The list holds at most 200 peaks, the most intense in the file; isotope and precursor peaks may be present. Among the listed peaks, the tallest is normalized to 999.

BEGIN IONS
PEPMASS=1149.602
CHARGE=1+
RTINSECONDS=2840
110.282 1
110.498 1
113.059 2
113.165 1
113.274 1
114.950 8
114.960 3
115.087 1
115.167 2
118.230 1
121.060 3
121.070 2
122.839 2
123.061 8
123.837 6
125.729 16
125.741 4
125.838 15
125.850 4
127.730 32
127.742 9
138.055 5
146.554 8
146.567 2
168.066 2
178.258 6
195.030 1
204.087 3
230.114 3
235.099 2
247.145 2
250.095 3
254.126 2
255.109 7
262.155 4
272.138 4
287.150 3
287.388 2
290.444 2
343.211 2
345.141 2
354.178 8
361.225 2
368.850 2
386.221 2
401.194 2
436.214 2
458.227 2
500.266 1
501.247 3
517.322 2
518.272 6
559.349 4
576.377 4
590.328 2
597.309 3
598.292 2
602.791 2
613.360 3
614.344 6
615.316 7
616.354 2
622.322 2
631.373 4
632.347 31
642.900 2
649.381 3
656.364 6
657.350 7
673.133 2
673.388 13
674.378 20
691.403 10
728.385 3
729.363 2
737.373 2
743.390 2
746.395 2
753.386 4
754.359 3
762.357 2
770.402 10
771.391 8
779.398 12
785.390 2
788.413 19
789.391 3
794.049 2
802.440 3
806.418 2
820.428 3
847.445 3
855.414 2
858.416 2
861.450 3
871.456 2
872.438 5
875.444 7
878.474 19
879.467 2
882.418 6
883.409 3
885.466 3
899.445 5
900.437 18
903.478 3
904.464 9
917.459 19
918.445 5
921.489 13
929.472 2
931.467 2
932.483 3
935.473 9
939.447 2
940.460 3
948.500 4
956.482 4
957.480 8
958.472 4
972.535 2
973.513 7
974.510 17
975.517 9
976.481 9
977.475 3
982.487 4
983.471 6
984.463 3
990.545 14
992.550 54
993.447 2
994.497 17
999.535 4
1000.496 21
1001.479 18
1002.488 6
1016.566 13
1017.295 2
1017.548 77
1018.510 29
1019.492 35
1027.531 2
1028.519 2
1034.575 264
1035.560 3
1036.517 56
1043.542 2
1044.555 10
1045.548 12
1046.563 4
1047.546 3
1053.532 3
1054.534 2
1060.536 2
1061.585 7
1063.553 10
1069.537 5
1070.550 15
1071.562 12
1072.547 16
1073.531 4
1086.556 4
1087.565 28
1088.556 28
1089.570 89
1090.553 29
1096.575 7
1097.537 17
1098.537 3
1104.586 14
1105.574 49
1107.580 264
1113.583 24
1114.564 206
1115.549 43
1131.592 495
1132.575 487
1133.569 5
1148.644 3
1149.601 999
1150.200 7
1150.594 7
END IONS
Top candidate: DRVFRNETL
P(correct): 99%
Calculated mass: 1148.5938 Da
Share of listed intensity explained: 63%
Bonds covered: 8 of 8
Protein match: Phenylalanine--tRNA ligase alpha subunit (FARSA, Q9Y285)
Residues: 354-362
Organism: Homo sapiens
Order not shown by the fragments: none
Peaks accounted for: 247.15 internal VF, 272.14 b2, 343.21 a3, 345.14 internal NET, 458.23 y4-H2O, 500.27 b4-H2O, 501.25 b4-NH3, 518.27 b4, 559.35 internal RVFR, 615.32 y5-NH3, 632.35 y5, 656.36 b5-H2O, 657.35 b5-NH3, 674.38 b5, 770.40 b6-H2O, 771.39 b6-NH3, 779.40 y6, 788.41 b6, 861.45 y7-NH3, 878.47 y7, 899.45 b7-H2O, 900.44 b7-NH3, 917.46 b7, 1000.50 b8-H2O, 1001.48 b8-NH3, 1002.49 b8-NH3 isotope, 1016.57 y8-H2O, 1017.55 y8-NH3, 1018.51 b8, 1034.58 y8, 1131.59 precursor-H2O, 1132.58 precursor-NH3, 1133.57 precursor-NH3 isotope, 1149.60 precursor

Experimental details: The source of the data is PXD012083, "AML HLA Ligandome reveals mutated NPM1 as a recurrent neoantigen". Material from Homo sapiens was analysed. Recorded for this sample: clinical group: acute myeloid leukemia; extract: HLA-bound peptides (immunoprecipitation). The workflow contained no protease digestion step. Tandem mass spectra were obtained by HCD.